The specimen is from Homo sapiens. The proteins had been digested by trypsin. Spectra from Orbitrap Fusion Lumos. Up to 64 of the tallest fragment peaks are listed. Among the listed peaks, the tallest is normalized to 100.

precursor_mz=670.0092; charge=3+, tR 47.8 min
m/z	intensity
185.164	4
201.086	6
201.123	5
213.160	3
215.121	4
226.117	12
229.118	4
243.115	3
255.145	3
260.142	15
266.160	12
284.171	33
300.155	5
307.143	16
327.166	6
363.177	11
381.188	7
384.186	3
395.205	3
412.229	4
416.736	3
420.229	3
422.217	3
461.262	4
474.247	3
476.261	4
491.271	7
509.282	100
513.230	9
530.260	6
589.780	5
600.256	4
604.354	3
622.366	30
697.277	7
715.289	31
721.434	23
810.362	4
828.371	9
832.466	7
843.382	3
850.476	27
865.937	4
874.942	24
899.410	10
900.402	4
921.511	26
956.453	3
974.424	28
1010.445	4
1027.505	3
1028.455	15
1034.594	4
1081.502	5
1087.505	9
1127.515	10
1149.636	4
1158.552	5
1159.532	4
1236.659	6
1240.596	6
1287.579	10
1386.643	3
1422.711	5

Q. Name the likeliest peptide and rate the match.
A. MKPGATGESDLAEVLPQHK
Confidence: 0.99

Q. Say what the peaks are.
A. internal-VL-CO 185.164, internal-AE 201.086, internal-DL-CO 201.123, internal-VL 213.160, internal-PQ 226.117, internal-DL 229.118, b_2-NH3 243.115, y_4++ 255.145, b_2 260.142, y_2-H2O 266.160, y_2 284.171, internal-DLA 300.155, internal-PGAT 327.166, internal-PQH 363.177, internal-PGATG 384.186, y_3-NH3 395.205, y_3 412.229, y_7-H2O++ 416.736, y_8++ 461.262, internal-LPQH 476.261, y_4-H2O 491.271, y_4 509.282, internal-PGATGE 513.230, y_5 622.366, y_6 721.434, y_7-H2O 832.466, y_7 850.476, y_17-H2O++ 865.937, y_17++ 874.942, y_8 921.511, b_10 974.424, y_9 1034.594, b_11 1087.505, b_12 1158.552, y_11 1236.659, b_13 1287.579, b_14 1386.643, y_13 1422.711

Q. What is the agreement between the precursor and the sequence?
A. m/z (calc) = 670.0105; error = -1.9 ppm.